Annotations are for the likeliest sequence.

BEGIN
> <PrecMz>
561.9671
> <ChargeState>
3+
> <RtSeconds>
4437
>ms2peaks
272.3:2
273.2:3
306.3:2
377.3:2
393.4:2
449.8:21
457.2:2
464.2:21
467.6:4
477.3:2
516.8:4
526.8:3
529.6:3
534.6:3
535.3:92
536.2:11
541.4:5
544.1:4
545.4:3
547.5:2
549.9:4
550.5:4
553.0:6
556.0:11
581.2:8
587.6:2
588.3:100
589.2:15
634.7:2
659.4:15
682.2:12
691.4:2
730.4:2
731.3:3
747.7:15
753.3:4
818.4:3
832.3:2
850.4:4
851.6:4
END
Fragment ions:
273.2 → y4++
682.2 → y5+ +H
753.3 → y6+ +A
731.3 → b5+
832.3 → b6+ +T
691.4 → b11++
556.0 → prec-H2O+++
Suggested sequence: (+229.16)-DGSLETVAHELQR, probability 90%
Monoisotopic mass: 1682.8791 Da | Matched intensity: 9%

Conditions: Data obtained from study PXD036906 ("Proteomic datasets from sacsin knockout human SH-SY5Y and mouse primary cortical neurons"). Organism(s): Mus musculus. Proteolysis was carried out with trypsin. Fragmentation technique: CID. Expect fragment mass errors of up to 0.5 m/z.